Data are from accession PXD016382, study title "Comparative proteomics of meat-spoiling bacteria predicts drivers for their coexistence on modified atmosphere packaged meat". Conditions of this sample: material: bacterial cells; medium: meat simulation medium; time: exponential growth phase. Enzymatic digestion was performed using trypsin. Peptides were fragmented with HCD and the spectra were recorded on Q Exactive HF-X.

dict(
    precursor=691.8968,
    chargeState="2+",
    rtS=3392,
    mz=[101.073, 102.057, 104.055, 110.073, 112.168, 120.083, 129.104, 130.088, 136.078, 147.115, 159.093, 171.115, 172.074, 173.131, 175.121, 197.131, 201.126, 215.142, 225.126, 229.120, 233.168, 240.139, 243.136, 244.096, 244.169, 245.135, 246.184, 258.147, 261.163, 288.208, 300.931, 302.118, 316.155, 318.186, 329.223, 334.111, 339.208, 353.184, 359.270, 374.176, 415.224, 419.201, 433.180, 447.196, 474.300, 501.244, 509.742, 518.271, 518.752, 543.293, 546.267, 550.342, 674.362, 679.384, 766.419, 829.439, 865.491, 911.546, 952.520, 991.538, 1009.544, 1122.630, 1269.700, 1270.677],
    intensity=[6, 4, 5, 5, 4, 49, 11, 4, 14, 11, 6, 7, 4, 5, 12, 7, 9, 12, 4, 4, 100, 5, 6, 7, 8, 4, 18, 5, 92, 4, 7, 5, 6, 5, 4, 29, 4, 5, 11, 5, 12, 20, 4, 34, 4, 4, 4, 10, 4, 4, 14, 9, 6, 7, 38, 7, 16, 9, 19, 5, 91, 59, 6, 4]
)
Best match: IFIGSVSEYVIR (0.99)
Elemental formula: C65H103N15O18; Calculated mass: 1381.7606 Da; Error: +13.4 ppm; Intensity explained: 61%; Bond coverage: 10 of 11; Observed mass: 1381.779 Da; Residues the ladder does not order: Y9-V10
Ions assigned: immonium E (102.057) | immonium F (120.083) | immonium Y (136.078) | internal IG (171.115) | y1 (175.121) | a2 (233.168) | internal IGS-H2O (240.139) | internal IGS (258.147) | b2 (261.163) | y2 (288.208) | internal VSE (316.155) | internal FIG (318.186) | y4 (550.342) | y5 (679.384) | y6 (766.419) | y7 (865.491) | y8 (952.520) | y9-H2O (991.538) | y9 (1009.544) | y10 (1122.630) | y11 (1269.700)